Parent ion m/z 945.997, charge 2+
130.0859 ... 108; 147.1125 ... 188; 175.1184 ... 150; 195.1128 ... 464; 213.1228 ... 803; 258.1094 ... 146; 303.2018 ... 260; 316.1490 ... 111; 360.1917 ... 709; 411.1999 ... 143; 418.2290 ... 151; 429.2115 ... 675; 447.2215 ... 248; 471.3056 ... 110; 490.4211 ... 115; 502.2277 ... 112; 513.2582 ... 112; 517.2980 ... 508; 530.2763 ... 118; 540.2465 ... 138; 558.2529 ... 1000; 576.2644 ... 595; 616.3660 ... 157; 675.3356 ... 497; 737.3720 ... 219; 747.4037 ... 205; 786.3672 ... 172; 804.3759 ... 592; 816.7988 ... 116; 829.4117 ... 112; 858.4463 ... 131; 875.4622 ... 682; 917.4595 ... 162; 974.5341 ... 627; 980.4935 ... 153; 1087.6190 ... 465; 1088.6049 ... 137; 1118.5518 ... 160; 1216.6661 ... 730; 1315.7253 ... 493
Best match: (ac)-LGFSEVELVQMVVDGVK (0.90)
Mods: acetylation on the N-terminus
Formula: C85H139N19O27S
Monoisotopic mass: 1889.9809 Da
Cleavages seen: 14 of 16
Protein match: Creatine kinase B-type (Ckb, Q04447)
Species: Mus musculus
Order not fixed by the main ion series: L1-G2, G15-V16
Peaks accounted for: 147.1125 is y_1, 303.2018 is y_3, 418.2290 is y_4, 517.2980 is y_5, 616.3660 is y_6, 747.4037 is y_7, 875.4622 is y_8, 974.5341 is y_9, 1087.6190 is y_10, 1216.6661 is y_11, 1315.7253 is y_12, 213.1228 is b_2, 360.1917 is b_3, 447.2215 is b_4, 576.2644 is b_5, 675.3356 is b_6, 804.3759 is b_7, 917.4595 is b_8, 130.0859 is y_1-NH3, 858.4463 is y_8-NH3, 195.1128 is b_2-H2O, 429.2115 is b_4-H2O, 558.2529 is b_5-H2O, 786.3672 is b_7-H2O, 316.1490 is int. SEV

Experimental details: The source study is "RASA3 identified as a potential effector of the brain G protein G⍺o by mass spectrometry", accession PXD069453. The specimen is from Mus musculus. Protein cleavage by trypsin. Instrument: Q Exactive Plus (fragmentation by HCD).